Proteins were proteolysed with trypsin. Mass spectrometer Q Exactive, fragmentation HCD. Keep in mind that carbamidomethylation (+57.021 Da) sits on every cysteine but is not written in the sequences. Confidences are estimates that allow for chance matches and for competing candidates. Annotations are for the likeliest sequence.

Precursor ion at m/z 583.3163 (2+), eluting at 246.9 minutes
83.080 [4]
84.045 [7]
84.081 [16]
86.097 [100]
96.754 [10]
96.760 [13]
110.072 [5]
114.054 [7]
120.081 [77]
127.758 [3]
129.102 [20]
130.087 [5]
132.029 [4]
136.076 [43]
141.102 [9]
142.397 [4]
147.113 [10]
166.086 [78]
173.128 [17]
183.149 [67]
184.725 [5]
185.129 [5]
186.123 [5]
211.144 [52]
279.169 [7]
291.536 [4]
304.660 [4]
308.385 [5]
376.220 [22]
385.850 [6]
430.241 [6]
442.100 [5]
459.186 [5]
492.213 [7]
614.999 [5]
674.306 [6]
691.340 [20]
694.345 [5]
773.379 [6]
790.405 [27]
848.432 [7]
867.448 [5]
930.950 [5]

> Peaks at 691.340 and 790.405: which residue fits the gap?
A gap of 99.065 fits valine (V), residue mass 99.068.

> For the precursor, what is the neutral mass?
1164.618 Da, obtained as 2 × (m/z − 1.00728).

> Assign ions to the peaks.
mz,ion
166.086,y1
279.169,y2
376.220,y3
186.123,b2
691.340,b6
790.405,b7
674.306,b6-NH3
773.379,b7-NH3
183.149,internal PI-CO
211.144,internal PI
84.081,imm. K-NH3
86.097,imm. L/I
120.081,imm. F
136.076,imm. Y

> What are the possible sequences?
GKIDNYVPIF
Chance of being right: 0.99

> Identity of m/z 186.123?
The ion observed at m/z 186.123 is b2. It represents the first 2 residues (GK), charge 1+.

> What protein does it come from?
V-type proton ATPase subunit (TRIADDRAFT_37067, B3RJ29, Trichoplax adhaerens), residues 341 to 350.

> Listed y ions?
y1, y2 and y3.

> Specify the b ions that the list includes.
b2, b6 and b7.